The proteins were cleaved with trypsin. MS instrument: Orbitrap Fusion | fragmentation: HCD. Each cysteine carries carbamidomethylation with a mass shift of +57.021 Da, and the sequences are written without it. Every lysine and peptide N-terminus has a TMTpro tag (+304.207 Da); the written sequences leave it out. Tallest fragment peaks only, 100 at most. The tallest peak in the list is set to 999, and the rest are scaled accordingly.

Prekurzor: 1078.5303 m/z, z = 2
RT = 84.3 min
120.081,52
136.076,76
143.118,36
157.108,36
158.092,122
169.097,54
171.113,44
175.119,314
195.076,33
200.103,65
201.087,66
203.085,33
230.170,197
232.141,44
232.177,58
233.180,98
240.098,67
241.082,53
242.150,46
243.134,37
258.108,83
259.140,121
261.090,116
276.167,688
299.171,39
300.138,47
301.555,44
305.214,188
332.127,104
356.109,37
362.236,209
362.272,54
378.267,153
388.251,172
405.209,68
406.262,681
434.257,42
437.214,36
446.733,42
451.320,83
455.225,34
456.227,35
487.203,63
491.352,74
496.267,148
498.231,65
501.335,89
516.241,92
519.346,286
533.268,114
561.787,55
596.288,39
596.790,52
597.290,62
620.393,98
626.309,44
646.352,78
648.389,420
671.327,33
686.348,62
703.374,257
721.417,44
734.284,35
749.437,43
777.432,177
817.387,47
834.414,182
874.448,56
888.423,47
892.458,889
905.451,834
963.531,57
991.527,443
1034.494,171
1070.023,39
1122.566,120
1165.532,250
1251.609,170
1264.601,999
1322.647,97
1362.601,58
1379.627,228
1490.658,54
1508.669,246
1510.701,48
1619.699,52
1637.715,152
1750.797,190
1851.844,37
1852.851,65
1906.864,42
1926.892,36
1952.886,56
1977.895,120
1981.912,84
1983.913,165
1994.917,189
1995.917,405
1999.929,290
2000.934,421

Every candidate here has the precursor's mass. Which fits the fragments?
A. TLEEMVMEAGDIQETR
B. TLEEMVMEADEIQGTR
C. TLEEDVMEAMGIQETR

Candidate C.

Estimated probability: 99%
Assigned peaks: 143.118 (internal GI-CO) | 157.108 (y1-H2O) | 158.092 (y1-NH3) | 171.113 (internal GI) | 175.119 (y1) | 201.087 (internal EA) | 203.085 (internal AM) | 240.098 (internal QE-H2O) | 242.150 (internal IQ) | 243.134 (internal LE) | 258.108 (internal QE) | 259.140 (y2-NH3) | 261.090 (internal ME) | 276.167 (y2) | 299.171 (internal GIQ) | 305.214 (intact tag) | 332.127 (internal MEA) | 378.267 (a1) | 405.209 (y3) | 406.262 (b1) | 487.203 (internal LEED) | 491.352 (a2) | 501.335 (b2-H2O) | 516.241 (y4-NH3) | 519.346 (b2) | 533.268 (y4) | 620.393 (a3) | 646.352 (y5) | 648.389 (b3) | 686.348 (y6-NH3) | 703.374 (y6) | 749.437 (a4) | 777.432 (b4) | 817.387 (y7-NH3) | 834.414 (y7) | 874.448 (b5-H2O) | 888.423 (y8-NH3) | 892.458 (b5) | 905.451 (y8) | 963.531 (a6) | 991.527 (b6) | 1034.494 (y9) | 1070.023 (p-NH3^2) | 1122.566 (b7) | 1165.532 (y10) | 1251.609 (b8) | 1264.601 (y11) | 1322.647 (b9) | 1362.601 (y12-NH3) | 1379.627 (y12) | 1490.658 (y13-H2O) | 1508.669 (y13) | 1510.701 (b11) | 1619.699 (y14-H2O) | 1637.715 (y14) | 1750.797 (y15)